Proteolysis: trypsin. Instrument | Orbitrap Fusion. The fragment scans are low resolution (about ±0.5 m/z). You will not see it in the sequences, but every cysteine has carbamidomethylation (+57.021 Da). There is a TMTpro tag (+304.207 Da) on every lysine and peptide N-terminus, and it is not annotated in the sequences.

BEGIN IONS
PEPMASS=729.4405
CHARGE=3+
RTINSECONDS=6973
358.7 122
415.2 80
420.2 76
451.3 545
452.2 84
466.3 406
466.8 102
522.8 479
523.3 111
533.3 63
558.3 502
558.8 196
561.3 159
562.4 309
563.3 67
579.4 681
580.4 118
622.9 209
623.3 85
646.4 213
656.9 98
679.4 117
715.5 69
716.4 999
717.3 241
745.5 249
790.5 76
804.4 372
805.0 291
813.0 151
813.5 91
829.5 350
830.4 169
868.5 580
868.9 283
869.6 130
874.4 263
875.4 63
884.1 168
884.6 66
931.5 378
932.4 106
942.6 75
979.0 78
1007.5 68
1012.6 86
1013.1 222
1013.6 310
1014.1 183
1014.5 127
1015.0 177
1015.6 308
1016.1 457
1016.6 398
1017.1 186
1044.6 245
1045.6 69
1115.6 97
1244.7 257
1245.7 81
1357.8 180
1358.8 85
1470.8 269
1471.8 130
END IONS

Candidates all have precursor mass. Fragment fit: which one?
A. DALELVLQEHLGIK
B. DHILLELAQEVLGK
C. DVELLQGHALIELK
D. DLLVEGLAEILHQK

Candidate D, DLLVEGLAEILHQK. Count the b and y ions that match: 4 for A, 4 for B, 6 for C and 22 for D.

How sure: secure, 99%
Peak labels:
y1	451.3
y2	579.4
y3	716.4
y3²⁺	358.7
y4	829.5
y4²⁺	415.2
y5	942.6
y9²⁺	656.9
y13²⁺	884.1
b1	420.2
b2	533.3
b3	646.4
b4	745.5
b5	874.4
b6	931.5
b6²⁺	466.3
b7	1044.6
b7²⁺	522.8
b8	1115.6
b8²⁺	558.3
b9	1244.7
b9²⁺	622.9
b10	1357.8
b10²⁺	679.4
b11	1470.8
b12²⁺	804.4
b13²⁺	868.5
y2-H2O	561.3
y2-NH3	562.4
y1 M+1	452.2
y2-NH3 M+1	563.3
y2 M+1	580.4
y3 M+1	717.3
y4 M+1	830.4
b5 M+1	875.4
b6 M+1	932.4
b7 M+1	1045.6
b9 M+1	1245.7
b10 M+1	1358.8
b11 M+1	1471.8